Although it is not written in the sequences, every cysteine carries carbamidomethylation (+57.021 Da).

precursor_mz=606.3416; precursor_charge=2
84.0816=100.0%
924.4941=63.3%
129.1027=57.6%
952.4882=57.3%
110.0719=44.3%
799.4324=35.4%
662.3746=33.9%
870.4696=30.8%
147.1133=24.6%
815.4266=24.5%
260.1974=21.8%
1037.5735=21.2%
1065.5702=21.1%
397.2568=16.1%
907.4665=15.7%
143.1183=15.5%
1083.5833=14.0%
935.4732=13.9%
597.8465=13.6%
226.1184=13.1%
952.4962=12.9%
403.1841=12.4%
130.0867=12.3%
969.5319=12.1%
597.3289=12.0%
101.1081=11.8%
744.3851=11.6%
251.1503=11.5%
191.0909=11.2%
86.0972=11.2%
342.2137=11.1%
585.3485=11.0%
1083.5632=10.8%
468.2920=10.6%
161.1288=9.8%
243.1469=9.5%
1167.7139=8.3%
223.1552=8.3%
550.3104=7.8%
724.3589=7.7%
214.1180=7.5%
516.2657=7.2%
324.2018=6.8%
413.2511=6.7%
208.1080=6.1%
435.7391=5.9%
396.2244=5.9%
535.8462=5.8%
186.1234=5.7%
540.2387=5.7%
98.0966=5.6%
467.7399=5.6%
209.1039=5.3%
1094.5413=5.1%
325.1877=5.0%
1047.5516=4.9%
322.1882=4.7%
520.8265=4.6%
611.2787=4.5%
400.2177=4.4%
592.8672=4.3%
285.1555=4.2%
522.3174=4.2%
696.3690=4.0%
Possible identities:
#1 KNVAHGHAHIK (confidence 99%)
Mods: none
Chemical formula: C53H86N20O13
Calculated monoisotopic mass: 1210.6683 Da
Matched intensity: 80%
Backbone bonds with an ion: 9 of 10
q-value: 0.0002
Protein: Small ribosomal subunit protein uS11 (rpsK, A0ABY3Z3S2)
Residues: 19-29
Species: Streptomyces rimosus
Neutral mass: 1210.669 Da
Residues the ladder does not order: G6-H7
Annotation: 84.0816 imm(K-NH3) | 924.4941 a9 | 129.1027 y1-H2O | 952.4882 b9 | 110.0719 imm(H) | 799.4324 y7 | 662.3746 y6 | 870.4696 y8 | 147.1133 y1 | 815.4266 b8 | 260.1974 y2 | 1037.5735 a10 | 1065.5702 b10 | 397.2568 y3 | 1083.5833 y10 | 226.1184 b2-NH3 | 403.1841 internal-AHGH | 130.0867 y1-NH3 | 969.5319 y9 | 101.1081 a1 | 744.3851 b7 | 251.1503 internal-HI | 86.0972 imm(L/I) | 342.2137 b3 | 468.2920 y4 | 243.1469 b2 | 223.1552 internal-HI-CO | 550.3104 b5 | 214.1180 internal-NV | 324.2018 b3-H2O | 413.2511 b4 | 435.7391 y8 2+ | 396.2244 b4-NH3 | 186.1234 internal-NV-CO | 467.7399 b9-H2O 2+ | 209.1039 internal-AH | 325.1877 b3-NH3 | 1047.5516 b10-H2O | 322.1882 internal-AHI | 400.2177 y7 2+ | 285.1555 internal-NVA | 522.3174 a5

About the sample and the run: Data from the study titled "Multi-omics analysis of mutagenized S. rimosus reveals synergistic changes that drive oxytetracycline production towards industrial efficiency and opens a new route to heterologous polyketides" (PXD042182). The sample under study is from Streptomyces rimosus subsp. rimosus. Sample details: material: cells. Proteins were subjected to digestion with trypsin. The instrument in this experiment was Q Exactive HF. Where isotope peaks gave a fragment's charge, it was converted to its singly charged m/z.